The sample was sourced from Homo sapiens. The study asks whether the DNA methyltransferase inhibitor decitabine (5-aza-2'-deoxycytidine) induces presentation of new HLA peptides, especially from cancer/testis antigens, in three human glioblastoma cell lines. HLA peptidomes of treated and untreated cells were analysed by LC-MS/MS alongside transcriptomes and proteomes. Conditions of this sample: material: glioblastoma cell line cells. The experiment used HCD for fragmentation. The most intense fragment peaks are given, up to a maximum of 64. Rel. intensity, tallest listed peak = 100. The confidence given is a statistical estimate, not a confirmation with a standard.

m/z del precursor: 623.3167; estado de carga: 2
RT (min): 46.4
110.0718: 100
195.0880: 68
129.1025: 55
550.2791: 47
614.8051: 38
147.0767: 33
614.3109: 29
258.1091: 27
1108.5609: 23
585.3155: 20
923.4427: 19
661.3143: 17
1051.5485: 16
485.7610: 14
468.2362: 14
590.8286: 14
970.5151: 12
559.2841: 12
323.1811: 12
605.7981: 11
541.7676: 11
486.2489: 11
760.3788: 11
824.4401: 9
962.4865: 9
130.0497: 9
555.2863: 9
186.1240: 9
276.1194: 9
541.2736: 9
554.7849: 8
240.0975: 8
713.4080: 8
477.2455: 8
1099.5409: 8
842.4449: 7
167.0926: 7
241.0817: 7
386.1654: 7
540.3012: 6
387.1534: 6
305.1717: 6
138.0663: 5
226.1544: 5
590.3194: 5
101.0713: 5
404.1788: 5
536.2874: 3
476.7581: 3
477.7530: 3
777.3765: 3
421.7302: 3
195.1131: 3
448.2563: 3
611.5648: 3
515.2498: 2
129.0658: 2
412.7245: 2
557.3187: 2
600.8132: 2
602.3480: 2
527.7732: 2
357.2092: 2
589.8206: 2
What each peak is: y1 +Q 147.0767, y2 +E 276.1194, y3 +Q 404.1788, y5 +KE 661.3143, y6 +V 760.3788, y7 +Y 923.4427, y8 +K 1051.5485, y9 +G 1108.5609, y9++ 554.7849, b2 +HG 195.0880, b3 +K 323.1811, b4 +Y 486.2489, b5 +V 585.3155, b6 +K 713.4080, b6++ 357.2092, b7 +E 842.4449, b7++ 421.7302, b8 +Q 970.5151, b8++ 485.7610, b9 +E 1099.5409, b9++ 550.2791, y1-H2O 129.0658, y1-NH3 130.0497, y2-H2O 258.1091, y3-H2O 386.1654, y3-NH3 387.1534, b3-H2O 305.1717, b4-H2O 468.2362, b7-H2O 824.4401, b7-H2O++ 412.7245, b8-H2O++ 476.7581, b8-NH3++ 477.2455, b9-H2O++ 541.2736, b9-NH3++ 541.7676, a2 167.0926, a5 557.3187, p-H2O++ 614.3109, p-NH3++ 614.8051, int(GK) 186.1240, int(GKYV) 448.2563, int(KEQE) 515.2498, immonium Q 101.0713, immonium H 110.0718, y9++ 13C 555.2863
Likeliest peptide: HGKYVKEQEQ
Certainty: near certain
Calculated monoisotopic mass: 1244.6149 Da
Intensity explained: 81%
Backbone bonds with an ion: 9 of 9
From protein: MICOS complex subunit MIC10 (MICOS10, Q5TGZ0)
Protein positions: 69-78
Neutral mass: 1244.619 Da
Order not fixed by the main ion series: none